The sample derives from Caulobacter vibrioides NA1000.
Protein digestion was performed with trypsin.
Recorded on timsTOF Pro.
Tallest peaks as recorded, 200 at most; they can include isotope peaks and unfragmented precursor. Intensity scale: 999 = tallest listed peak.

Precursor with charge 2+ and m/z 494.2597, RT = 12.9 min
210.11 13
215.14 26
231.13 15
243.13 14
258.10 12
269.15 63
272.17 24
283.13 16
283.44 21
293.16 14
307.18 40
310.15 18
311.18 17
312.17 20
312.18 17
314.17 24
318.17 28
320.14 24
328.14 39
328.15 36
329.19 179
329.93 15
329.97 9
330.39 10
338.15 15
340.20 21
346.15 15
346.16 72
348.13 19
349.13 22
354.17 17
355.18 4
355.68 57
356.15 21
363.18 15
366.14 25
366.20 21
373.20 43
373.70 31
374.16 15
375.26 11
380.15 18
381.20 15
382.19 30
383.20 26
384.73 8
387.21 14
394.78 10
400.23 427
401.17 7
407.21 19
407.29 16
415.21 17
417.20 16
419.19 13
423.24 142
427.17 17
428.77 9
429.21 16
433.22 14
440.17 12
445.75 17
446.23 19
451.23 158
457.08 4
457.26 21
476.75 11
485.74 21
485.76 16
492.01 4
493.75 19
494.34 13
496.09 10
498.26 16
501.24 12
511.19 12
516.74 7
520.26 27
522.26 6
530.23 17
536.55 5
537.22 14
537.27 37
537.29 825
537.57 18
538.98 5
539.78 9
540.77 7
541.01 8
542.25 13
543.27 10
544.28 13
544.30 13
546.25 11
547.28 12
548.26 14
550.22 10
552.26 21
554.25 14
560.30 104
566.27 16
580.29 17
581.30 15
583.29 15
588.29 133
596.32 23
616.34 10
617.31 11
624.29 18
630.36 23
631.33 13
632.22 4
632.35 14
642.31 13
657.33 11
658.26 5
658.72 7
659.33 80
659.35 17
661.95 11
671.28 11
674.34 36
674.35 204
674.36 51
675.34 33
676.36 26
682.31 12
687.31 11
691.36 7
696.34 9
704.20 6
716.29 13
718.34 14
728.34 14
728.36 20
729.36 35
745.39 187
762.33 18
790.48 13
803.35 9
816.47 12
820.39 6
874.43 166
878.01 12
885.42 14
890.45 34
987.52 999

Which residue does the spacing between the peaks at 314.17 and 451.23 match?
The two peaks differ by 137.06; this matches histidine (H), residue mass 137.06.

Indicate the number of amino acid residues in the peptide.
9 residues in total.

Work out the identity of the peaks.
y3 +PGR 329.19, y4 +A 400.23, y5 +H 537.29, y5++ 269.15, y6 +H 674.35, y7 +A 745.39, y7++ 373.20, y8 +E 874.43, b2 +LE 243.13, b3 +A 314.17, b4 +H 451.23, b5 +H 588.29, b6 +A 659.33, b8++ +PG 407.21, y3-NH3 312.17, y4-NH3 383.20, y5-NH3 520.26, y7-NH3 728.36, y8-NH3++ 429.21, b4-H2O 433.22, a2 215.14, a4 423.24, a5 560.30, a6 631.33, p 987.52, int. AHH 346.16, int. HAPG 363.18, int. AHHA 417.20, y7++ M+1 373.70

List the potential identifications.
LEAHHAPGR (prob. 99%)

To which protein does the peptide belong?
Indole-3-glycerol phosphate synthase (trpC, B8GWP9), residues 45 to 53.

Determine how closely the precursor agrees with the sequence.
Error in ppm: +0.2 (calculated m/z 494.2596).